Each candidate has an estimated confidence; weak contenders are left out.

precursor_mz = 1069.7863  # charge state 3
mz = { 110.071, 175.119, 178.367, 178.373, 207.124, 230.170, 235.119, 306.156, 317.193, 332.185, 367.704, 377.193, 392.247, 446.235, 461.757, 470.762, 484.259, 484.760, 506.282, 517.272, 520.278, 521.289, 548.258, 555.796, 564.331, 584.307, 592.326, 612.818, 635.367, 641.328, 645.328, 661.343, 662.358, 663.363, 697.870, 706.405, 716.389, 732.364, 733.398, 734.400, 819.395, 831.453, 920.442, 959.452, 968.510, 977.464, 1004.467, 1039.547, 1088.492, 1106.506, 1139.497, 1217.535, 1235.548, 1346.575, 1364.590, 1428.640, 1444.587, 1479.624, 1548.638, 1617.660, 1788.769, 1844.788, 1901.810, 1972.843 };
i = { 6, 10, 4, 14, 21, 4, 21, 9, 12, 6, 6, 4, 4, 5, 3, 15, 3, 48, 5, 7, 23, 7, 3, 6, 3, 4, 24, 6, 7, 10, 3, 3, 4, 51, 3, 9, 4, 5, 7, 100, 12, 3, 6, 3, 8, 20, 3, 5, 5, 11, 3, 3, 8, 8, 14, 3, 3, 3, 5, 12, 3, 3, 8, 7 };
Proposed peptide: (tmtpro)-SEAAAPHAAGGGLS(ph)S(ph)DEEEGTSSQAEAAR, high, 99%
Mods: a TMTpro tag on the N-terminus, phosphorylation on S14 and phosphorylation on S15
Error: +0.2 ppm
Intensity explained: 81%
Bond coverage: 26 of 28
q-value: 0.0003
Taxon: Mus musculus
Neutral mass: 3206.337 Da
Peak labels:
110.071 → H immonium
175.119 → y1
207.124 → int. PH-CO
235.119 → int. PH
306.156 → int. APH
317.193 → y3
377.193 → int. AAPH
392.247 → b1
446.235 → y4
484.760 → b7 2+
517.272 → y5
520.278 → b8 2+
521.289 → b2
555.796 → b9 2+
564.331 → a3
584.307 → b10 2+
592.326 → b3
612.818 → b11 2+
635.367 → a4
641.328 → b12 2+
645.328 → y6
663.363 → b4
697.870 → b13 2+
706.405 → a5
716.389 → b5-H2O
732.364 → y7
734.400 → b5
819.395 → y8
831.453 → b6
920.442 → y9
959.452 → y10-H2O
968.510 → b7
977.464 → y10
1039.547 → b8
1088.492 → y11-H2O
1106.506 → y11
1217.535 → y12-H2O
1235.548 → y12
1346.575 → y13-H2O
1364.590 → y13
1479.624 → y14
1548.638 → y15-H3PO4

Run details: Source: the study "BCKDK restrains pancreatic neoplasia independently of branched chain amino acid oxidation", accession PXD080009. Organism: Mus musculus. Pancreas ground under liquid nitrogen, lysed with SDC, S-trap tryptic digestion, TMTpro 16-plex labelling, Fe-NTA phosphopeptide enrichment, nanoLC Orbitrap Fusion Lumos with FAIMS, DDA hrMS2. The sample: material: pancreas tissue; extract: phosphopeptide enrichment (Fe-NTA). The peptides result from digestion with trypsin. MS2 spectra: HCD, acquired on Orbitrap Fusion Lumos.